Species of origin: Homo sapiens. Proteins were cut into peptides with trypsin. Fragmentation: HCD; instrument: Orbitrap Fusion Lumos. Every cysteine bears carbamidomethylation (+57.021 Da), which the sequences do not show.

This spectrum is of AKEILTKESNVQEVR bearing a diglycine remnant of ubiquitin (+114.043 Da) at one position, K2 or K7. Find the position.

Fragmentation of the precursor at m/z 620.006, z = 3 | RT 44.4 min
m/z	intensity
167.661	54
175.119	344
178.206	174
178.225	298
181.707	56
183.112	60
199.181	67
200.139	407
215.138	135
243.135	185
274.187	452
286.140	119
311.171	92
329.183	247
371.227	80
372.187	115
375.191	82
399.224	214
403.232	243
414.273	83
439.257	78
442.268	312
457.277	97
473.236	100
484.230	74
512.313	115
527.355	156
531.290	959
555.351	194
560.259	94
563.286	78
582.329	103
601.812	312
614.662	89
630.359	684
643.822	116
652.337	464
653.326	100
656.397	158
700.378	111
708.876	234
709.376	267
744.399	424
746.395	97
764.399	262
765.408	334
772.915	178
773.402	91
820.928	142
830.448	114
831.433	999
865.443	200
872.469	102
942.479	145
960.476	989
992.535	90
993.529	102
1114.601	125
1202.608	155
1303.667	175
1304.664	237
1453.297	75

Evidence: b2 at 200.139, y10²⁺ at 652.337 and y12²⁺ at 765.408. Fits K7. Does not fit K2. Answer: K7 (AKEILTK[+114.0429]ESNVQEVR).

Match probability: 99%
Marked peaks: 831.433 is y7, 960.476 is y8, 531.290 is y4, 630.359 is y5, 652.337 is y10²⁺, 274.187 is y2, 744.399 is y6, 200.139 is b2, 175.119 is y1, 765.408 is y12²⁺, 442.268 is b4, 601.812 is y9²⁺, 709.376 is y11²⁺ M+1, 329.183 is b3, 403.232 is y3, 1304.664 is y10 M+1, 708.876 is y11²⁺, 555.351 is b5, 243.135 is internal-EI, 1303.667 is y10, 656.397 is b6, 527.355 is a5, 1202.608 is y9, 942.479 is y8-H2O, 820.928 is y13-H2O²⁺, 215.138 is internal-LT, 1114.601 is b9, 643.822 is y10-NH3²⁺, 372.187 is internal-K[+114.0429]E, 473.236 is internal-TK[+114.0429]E, 457.277 is internal-LTK[+114.0429], 311.171 is b3-H2O, 414.273 is a4, 371.227 is internal-KEI, 183.112 is b2-NH3